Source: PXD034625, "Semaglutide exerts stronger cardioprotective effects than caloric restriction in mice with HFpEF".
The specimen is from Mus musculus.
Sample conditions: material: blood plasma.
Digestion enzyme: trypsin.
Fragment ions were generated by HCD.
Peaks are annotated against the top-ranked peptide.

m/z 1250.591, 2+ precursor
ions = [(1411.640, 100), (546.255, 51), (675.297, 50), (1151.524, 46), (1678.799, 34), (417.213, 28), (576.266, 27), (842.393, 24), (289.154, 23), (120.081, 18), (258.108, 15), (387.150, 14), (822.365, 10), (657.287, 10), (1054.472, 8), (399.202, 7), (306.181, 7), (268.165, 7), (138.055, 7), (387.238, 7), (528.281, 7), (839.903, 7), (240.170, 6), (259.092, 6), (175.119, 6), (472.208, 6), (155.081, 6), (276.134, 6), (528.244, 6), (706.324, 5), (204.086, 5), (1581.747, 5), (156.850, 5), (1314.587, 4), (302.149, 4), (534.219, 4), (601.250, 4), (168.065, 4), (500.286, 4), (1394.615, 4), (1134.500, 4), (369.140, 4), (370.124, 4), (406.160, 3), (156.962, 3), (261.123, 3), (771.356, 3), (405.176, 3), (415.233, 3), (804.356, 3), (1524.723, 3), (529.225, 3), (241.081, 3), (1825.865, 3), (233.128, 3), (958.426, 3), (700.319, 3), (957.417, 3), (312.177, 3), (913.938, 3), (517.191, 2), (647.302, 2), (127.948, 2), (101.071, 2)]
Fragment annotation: 175.119 y1 +R | 312.177 y2 +H | 472.208 y3 +C(+57.02) | 601.250 y4 +E | 700.319 y5 +V | 771.356 y6 +A | 842.393 y7 +A | 957.417 y8 +D | 1054.472 y9 +P | 1151.524 y10 +P | 576.266 y10(2+) | 1314.587 y11 +Y | 1411.640 y12 +P | 706.324 y12(2+) | 1524.723 y13 +I | 1581.747 y14 +G | 1678.799 y15 +P | 839.903 y15(2+) | 1825.865 y16 +F | 289.154 b2 +(+27.99)-LF | 417.213 b3 +Q | 546.255 b4 +E | 675.297 b5 +E | 822.365 b6 +F | 1134.500 y10-NH3 | 1394.615 y12-NH3 | 399.202 b3-H2O | 528.244 b4-H2O | 529.225 b4-NH3 | 657.287 b5-H2O | 804.356 b6-H2O | 958.426 b8-H2O | 647.302 a5 | 155.081 internal-PG | 233.128 internal-PY-CO | 241.081 internal-EE-H2O | 258.108 internal-QE | 259.092 internal-EE | 261.123 internal-PY | 268.165 internal-PGI | 276.134 internal-FQ | 302.149 internal-FPG | 369.140 internal-QEE-H2O | 387.150 internal-QEE | 405.176 internal-FQE | 406.160 internal-EEF | 415.233 internal-FPGI | 528.281 internal-PGIPY | 534.219 internal-FQEE | 101.071 imm(Q) | 120.081 imm(F)
Candidates:
  (+27.99)-LFQEEFPGIPYPPDAAVEC(+57.02)HR - 85%
Modifications: formylation on the N-terminus and carbamidomethylation on C19
Formula: C114H162N28O34S
Theoretical neutral mass: 2499.1529 Da
Backbone bonds with an ion: 19 of 20
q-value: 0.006
Observed mass: 2499.167 Da
Order not fixed by the main ion series: L1-F2